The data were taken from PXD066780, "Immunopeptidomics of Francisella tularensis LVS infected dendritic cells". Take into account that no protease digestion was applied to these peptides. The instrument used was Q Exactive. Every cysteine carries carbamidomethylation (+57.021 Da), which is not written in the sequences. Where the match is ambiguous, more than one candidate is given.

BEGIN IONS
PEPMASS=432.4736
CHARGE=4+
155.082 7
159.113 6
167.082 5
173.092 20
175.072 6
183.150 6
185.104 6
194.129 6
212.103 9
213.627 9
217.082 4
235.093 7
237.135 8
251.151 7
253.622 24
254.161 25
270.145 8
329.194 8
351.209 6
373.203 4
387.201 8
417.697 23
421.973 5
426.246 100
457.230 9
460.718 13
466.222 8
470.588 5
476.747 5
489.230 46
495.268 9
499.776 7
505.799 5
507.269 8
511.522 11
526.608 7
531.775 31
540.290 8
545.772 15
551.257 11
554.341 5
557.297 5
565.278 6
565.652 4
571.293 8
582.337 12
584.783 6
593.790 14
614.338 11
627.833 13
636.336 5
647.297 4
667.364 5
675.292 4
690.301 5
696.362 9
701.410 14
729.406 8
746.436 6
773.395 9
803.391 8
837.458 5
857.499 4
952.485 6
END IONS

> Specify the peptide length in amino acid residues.
16 amino acid residues.

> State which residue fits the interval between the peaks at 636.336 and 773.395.
Gap: 137.059 | Match: histidine (H) | Residue mass: 137.059

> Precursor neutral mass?
In daltons, 1725.865, from (m/z − 1.00728) × 4.

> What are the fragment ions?
155.082 y2-H2O, 173.092 y2, 175.072 b2, 213.627 y4 2+, 270.145 b3-H2O, 329.194 y3, 387.201 b7 2+, 426.246 y4, 460.718 b8 2+, 489.230 b9 2+, 540.290 y5, 545.772 b10 2+, 636.336 b6, 773.395 b7

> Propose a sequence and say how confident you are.
SSLKGYHM[Oxidation]GLPNPRPG
Probability: 99%
Other possibilities: n/a

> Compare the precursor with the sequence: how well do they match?
Since the calculated m/z is 432.4728, the error works out to +1.9 ppm.

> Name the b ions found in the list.
b2, b6, b7, b8, b9 and b10.